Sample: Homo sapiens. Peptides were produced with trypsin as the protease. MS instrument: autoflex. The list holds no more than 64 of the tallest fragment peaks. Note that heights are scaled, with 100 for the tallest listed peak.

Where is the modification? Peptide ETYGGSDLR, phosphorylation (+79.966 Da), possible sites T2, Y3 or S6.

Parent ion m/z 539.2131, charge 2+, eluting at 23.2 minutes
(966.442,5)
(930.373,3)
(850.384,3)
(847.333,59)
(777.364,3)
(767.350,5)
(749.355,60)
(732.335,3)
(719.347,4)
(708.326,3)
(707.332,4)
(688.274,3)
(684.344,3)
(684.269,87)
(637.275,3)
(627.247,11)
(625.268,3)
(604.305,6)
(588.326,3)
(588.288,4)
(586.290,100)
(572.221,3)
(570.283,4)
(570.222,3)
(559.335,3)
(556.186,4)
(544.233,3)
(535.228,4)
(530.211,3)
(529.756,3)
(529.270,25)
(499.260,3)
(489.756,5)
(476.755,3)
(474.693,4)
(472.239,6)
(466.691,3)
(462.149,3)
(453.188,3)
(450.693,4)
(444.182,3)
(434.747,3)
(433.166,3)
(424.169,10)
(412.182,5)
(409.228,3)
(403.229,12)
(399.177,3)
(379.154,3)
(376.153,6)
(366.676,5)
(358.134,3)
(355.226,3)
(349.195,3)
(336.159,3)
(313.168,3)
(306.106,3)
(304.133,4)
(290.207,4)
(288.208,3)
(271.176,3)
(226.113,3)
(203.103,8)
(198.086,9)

When tested against y4 at 570.222, y5 at 627.247 and y6 at 684.269, the placement at S6 holds and the placement at Y3 does not. Ion(s) y5 at 627.247, y6 at 684.269 and y7 at 847.333: match for S6, no match for T2. The modified residue is S6: ETYGGS(+79.97)DLR.

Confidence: secure
Annotation: a2 at 203.103 | y2-NH3 at 271.176 | b3-H2O at 376.153 | y3 at 403.229 | y7++ at 424.169 | b4-H2O at 433.166 | y8++ at 474.693 | y5-H3PO4 at 529.270 | precursor-H2O++ at 530.211 | y4 at 570.222 | y6-H3PO4 at 586.290 | y5 at 627.247 | y6 at 684.269 | y7-H3PO4 at 749.355 | y7 at 847.333 | y8-H2O at 930.373